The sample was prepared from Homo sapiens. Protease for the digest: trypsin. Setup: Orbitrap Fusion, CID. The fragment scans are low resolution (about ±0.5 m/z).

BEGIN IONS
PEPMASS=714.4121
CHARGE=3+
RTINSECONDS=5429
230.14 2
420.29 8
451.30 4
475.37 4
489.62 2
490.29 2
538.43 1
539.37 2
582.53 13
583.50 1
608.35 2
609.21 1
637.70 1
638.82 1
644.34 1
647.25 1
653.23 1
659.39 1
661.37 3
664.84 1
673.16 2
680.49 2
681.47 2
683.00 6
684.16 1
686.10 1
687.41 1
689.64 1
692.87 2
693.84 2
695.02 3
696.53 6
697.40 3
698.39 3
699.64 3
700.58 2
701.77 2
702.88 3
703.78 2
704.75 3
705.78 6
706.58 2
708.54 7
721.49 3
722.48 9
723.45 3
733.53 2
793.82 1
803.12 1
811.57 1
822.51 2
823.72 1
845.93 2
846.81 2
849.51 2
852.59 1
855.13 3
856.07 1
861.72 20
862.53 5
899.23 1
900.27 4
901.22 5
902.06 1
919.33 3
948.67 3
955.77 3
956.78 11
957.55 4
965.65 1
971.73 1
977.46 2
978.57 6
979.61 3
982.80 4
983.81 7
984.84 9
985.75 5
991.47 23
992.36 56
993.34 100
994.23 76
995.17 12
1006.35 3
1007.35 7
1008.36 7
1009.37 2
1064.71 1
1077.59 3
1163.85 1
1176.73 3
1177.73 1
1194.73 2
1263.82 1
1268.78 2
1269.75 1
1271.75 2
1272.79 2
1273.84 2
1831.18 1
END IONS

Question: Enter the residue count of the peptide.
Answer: Residue count: 14.

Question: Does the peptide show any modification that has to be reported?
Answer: Yes, the peptide has a TMTpro tag on the N-terminus and a TMTpro tag on K14.

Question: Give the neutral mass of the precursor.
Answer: That works out to 2140.214 Da: (m/z − 1.00728) × 3.

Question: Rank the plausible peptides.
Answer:
#1 (tmtpro)-DTSIQEVVSRPSSK(tmtpro), firm

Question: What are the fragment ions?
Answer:
420.29 → b1
451.30 → y1
582.53 → y8++
608.35 → b3
708.54 → p-H2O+++
721.49 → b4
722.48 → y4
723.45 → y4 isotope
861.72 → y13++
948.67 → y6-NH3
978.57 → b6
979.61 → b6 isotope
1077.59 → b7
1176.73 → b8
1177.73 → b8 isotope

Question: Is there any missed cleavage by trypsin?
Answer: No, none.

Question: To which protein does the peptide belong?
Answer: MAP7 domain-containing protein 3 (MAP7D3, Q8IWC1), residues 820 to 833.

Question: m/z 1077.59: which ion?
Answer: Assignment for m/z 1077.59: b7, i.e. the first 7 residues (DTSIQEV), charge 1+.

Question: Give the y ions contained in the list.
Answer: y1, y4, y8 and y13.